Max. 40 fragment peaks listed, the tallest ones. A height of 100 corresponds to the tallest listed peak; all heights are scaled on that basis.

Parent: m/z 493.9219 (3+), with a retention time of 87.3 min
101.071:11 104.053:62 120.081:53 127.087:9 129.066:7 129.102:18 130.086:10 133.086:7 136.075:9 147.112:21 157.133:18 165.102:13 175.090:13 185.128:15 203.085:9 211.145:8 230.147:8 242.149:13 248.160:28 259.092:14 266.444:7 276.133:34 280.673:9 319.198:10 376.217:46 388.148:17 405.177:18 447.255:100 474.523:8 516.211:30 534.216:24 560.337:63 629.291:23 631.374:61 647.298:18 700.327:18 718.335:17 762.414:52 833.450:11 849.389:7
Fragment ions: y1+ (147.11), y2+ (248.16), y3+ (319.20), y4+ (376.22), y5+ (447.26), y6+ (560.34), y6++ (280.67), y7+ (631.37), y8+ (762.41), y9+ (833.45), b2+ (259.09), b4+ (534.22), b5+ (647.30), b6+ (718.34), b7+ (849.39), y1-H2O+ (129.10), y1-NH3+ (130.09), y2-H2O+ (230.15), b3-H2O+ (388.15), b4-H2O+ (516.21), b5-H2O+ (629.29), b6-H2O+ (700.33), internal-AG (129.07), internal-LA-CO (157.13), internal-AM-CO (175.09), internal-LA (185.13), internal-AM (203.09), internal-QL (242.15), internal-FQ (276.13), internal-EFQ (405.18), immonium Q (101.07), immonium M (104.05), immonium F (120.08)
Peptide call: EEFQLAMALAGATK
Confidence: firm
Not ruled out: none
Calculated monoisotopic mass: 1478.7439 Da
Mass error: -0.0 ppm
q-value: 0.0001
Precursor neutral mass: 1478.744 Da
Order not shown by the fragments: F3-Q4

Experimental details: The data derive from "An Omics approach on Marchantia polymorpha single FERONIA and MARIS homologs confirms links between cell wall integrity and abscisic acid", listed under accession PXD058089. organism=Marchantia polymorpha. Sample details: run type: fraction series; material: thallus with rhizoids; pooled conditions: Tak-1, Tak-2, Mpfer-1, Mpmri-1; extract: strong cation exchange fractionation; fraction: SCX fraction 6. Peptides were produced with trypsin as the protease. Data were collected with HCD fragmentation on Q Exactive Plus.